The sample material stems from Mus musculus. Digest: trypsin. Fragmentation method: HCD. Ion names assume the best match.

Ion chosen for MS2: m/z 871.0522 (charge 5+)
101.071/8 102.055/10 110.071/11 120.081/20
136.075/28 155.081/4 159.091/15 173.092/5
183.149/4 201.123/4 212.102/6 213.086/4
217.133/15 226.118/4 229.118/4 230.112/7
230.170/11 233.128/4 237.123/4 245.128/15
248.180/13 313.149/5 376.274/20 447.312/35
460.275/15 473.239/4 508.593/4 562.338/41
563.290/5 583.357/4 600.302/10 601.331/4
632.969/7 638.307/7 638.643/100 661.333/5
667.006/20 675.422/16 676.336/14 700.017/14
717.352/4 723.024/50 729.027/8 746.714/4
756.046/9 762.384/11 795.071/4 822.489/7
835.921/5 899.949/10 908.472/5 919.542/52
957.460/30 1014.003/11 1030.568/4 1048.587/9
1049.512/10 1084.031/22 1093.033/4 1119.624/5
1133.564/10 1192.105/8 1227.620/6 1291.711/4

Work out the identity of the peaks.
{"376.274": "y1", "447.312": "y2", "562.338": "y3", "675.422": "y4", "822.489": "y5", "919.542": "y6", "460.275": "y6++", "1048.587": "y7", "1119.624": "y8", "1291.711": "y10", "583.357": "b6++", "762.384": "b8++", "508.593": "b8+++", "835.921": "b9++", "899.949": "b10++", "600.302": "b10+++", "957.460": "b11++", "638.643": "b11+++", "1014.003": "b12++", "676.336": "b12+++", "1049.512": "b13++", "700.017": "b13+++", "1093.033": "b14++", "729.027": "b14+++", "1192.105": "b16++", "795.071": "b16+++", "1227.620": "b17++", "1030.568": "y7-H2O", "1084.031": "b14-H2O++", "1133.564": "b15-H2O++", "155.081": "internal AT-H2O", "173.092": "internal AT", "201.123": "internal VE-CO", "212.102": "internal TQ-H2O", "217.133": "internal PF-CO", "229.118": "internal VE", "230.112": "internal TQ", "245.128": "internal PF", "473.239": "internal PFID", "101.071": "Q immonium", "102.055": "E immonium", "110.071": "H immonium", "120.081": "F immonium", "136.075": "Y immonium", "230.170": "whole tag"}

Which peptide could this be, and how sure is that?
[TMT6plex]-VK[TMT6plex]VENHY[Phospho]DFQDIASVVALTQTYATAEPFIDAK[TMT6plex]
Confidence in the match: 99%
Alternative assignments: none found

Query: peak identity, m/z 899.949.
You are looking at b10++ at m/z 899.949, which corresponds to the first 10 residues (VKVENHYDFQ), charge 2+.

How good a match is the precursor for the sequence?
Since the calculated m/z is 871.0559, the error works out to -4.3 ppm.

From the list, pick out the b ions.
b6, b8, b9, b10, b11, b12, b13, b14, b16 and b17.

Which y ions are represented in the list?
y1, y2, y3, y4, y5, y6, y7, y8 and y10.